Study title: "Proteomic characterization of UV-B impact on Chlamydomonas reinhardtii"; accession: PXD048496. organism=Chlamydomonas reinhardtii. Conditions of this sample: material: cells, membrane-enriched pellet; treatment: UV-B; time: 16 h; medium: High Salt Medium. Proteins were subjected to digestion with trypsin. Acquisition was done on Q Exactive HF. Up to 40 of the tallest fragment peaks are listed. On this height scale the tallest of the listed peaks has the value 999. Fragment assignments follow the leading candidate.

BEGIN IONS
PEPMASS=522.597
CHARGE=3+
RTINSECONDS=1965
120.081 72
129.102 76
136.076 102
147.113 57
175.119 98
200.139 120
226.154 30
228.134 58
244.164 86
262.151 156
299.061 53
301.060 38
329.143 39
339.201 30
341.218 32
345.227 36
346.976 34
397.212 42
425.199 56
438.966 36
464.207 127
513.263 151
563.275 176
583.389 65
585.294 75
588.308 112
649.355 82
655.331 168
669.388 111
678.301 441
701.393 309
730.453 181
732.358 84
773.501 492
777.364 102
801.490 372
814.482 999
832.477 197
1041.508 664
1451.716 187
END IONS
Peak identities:
mz,ion
175.119,y1 +R
262.151,y2 +S
464.207,y4 +SD
563.275,y5 +V
678.301,y6 +D
777.364,y7 +V
513.263,b5
425.199,b4-NH3
329.143,AQE internal
136.076,Y immonium
Call: LAQEAIYVDVSDSR [99%]
Modified residues: none
Chemical formula: C67H108N18O25
Intensity explained: 23%
Backbone bonds with an ion: 7 of 13
Protein match: Uncharacterized protein (CHLRE_09g411200v5, A8J4Q7)
Precursor neutral mass: 1564.769 Da
Order not fixed by the main ion series: L1-A5, I6-Y7, S11-D12